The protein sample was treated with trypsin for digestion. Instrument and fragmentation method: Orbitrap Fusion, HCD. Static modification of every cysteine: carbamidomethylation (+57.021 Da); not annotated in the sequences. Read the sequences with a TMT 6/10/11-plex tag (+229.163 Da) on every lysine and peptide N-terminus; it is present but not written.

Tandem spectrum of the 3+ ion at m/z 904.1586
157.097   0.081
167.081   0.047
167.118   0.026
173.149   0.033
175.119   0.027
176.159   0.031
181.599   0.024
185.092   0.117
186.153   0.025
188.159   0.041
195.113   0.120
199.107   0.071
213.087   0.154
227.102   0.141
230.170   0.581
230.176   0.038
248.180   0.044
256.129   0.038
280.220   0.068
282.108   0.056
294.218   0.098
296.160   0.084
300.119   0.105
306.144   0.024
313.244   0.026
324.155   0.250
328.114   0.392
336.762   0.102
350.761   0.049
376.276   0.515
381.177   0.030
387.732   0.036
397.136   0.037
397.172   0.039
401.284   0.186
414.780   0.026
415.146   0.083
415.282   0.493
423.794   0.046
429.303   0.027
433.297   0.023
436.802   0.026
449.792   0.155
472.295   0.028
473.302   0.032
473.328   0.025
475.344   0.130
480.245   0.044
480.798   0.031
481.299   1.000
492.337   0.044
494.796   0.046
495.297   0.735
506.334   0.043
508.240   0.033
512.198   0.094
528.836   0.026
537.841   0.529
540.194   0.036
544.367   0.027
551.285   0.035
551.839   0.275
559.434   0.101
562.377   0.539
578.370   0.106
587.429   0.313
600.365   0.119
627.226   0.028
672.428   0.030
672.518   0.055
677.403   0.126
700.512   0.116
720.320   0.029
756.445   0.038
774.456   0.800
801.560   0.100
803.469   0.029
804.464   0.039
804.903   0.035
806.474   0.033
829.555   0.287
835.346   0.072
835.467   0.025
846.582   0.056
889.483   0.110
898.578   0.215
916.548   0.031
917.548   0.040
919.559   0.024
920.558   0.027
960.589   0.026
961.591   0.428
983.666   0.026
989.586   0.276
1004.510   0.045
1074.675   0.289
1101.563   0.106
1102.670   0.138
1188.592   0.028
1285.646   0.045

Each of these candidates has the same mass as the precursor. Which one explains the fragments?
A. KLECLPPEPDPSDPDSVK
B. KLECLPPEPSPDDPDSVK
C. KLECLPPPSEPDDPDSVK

Chosen: B (KLECLPPEPSPDDPDSVK).

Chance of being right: 99%
What each peak is: y5 = 774.456 | b4++ = 495.297 | cleaved tag = 230.170 | y3 = 562.377 | y1 = 376.276 | b3++ = 415.282 | a4 = 961.591 | internal PDD = 328.114 | b1 = 587.429 | a5 = 1074.675 | b3 = 829.555 | b4 = 989.586 | b5++ = 551.839 | internal PPE = 324.155 | internal PD = 213.087 | internal PE = 227.102 | b5 = 1102.670 | y2 = 475.344 | y4 = 677.403 | internal PP = 195.113 | b6++ = 600.365 | internal PS = 185.092 | b2 = 700.512 | y6 = 889.483 | y8 = 1101.563 | internal SPD = 300.119 | a1 = 559.434 | a3 = 801.560 | b1++ = 294.218 | internal PSPDD = 512.198 | internal SPDD = 415.146 | internal PS-CO = 157.097 | internal PE-CO = 199.107 | internal SPD-H2O = 282.108 | a2 = 672.518 | b2++ = 350.761 | internal PS-H2O = 167.081 | y10 = 1285.646 | y7 = 1004.510 | internal PSPD = 397.172 | y5-H2O = 756.445 | internal PDDPD = 540.194 | y5++ = 387.732 | y13++ = 804.903 | y8++ = 551.285 | internal PPEPS = 508.240 | y9 = 1188.592 | internal PDDPDS = 627.226 | y3-H2O = 544.367 | internal PP-CO = 167.118 | internal PPE-H2O = 306.144